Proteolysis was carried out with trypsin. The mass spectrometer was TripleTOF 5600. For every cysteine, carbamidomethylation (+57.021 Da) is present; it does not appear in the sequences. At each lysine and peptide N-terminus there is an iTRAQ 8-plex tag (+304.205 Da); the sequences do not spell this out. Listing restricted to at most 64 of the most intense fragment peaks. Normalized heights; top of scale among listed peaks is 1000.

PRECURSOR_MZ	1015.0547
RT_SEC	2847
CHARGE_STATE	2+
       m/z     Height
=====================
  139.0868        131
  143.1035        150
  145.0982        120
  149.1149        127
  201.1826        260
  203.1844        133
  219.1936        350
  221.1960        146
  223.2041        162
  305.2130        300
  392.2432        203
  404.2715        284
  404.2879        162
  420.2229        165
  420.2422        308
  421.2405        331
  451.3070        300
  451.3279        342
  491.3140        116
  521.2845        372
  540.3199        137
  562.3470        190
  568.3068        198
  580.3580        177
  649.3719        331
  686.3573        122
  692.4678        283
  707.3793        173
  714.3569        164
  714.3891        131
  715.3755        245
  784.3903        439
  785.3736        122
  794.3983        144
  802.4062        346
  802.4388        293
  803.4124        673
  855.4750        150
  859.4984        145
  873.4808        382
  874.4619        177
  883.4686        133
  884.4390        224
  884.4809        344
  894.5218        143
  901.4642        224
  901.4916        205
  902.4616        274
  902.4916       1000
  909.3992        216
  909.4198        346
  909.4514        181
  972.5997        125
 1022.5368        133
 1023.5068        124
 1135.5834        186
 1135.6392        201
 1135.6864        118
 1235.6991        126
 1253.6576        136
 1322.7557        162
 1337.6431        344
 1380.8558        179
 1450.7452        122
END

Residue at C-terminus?
K, lysine.

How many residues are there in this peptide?
It has 12 residues.

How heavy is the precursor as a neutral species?
2028.095 Da, obtained as 2 × (m/z − 1.00728).

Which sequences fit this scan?
SEWSDLLSDLQK (confidence 99%)

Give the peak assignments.
305.2130: whole tag, 392.2432: b1, 521.2845: b2, 562.3470: y2-NH3, 692.4678: y3, 707.3793: b3, 794.3983: b4, 894.5218: y5, 909.4198: b5, 1135.5834: b7, 1235.6991: y8, 1322.7557: y9, 1337.6431: b9, 1450.7452: b10

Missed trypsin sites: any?
No.

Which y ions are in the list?
y3, y5, y8 and y9.

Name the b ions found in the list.
b1, b2, b3, b4, b5, b7, b9 and b10.